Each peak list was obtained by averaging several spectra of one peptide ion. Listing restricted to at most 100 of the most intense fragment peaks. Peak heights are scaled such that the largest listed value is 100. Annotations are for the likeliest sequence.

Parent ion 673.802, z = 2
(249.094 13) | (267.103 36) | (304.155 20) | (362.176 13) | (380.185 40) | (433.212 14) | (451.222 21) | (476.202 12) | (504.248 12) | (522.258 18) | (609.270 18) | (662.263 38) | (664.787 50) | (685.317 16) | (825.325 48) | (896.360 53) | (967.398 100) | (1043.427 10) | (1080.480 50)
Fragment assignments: 304.155 is y2, 476.202 is y4, 662.263 is y6, 825.325 is y7, 896.360 is y8, 967.398 is y9, 1080.480 is y10, 609.270 is y11^2, 267.103 is b2, 380.185 is b3, 451.222 is b4, 522.258 is b5, 685.317 is b6, 1043.427 is b10, 249.094 is b2-H2O, 362.176 is b3-H2O, 433.212 is b4-H2O, 504.248 is b5-H2O, 664.787 is parent-H2O^2
Ranking:
  EHIAAYGEGN[Deamidated]ER	0.99
Matched intensity: 100%

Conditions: Sample source (organism): Zea mays. Fragmentation by CID.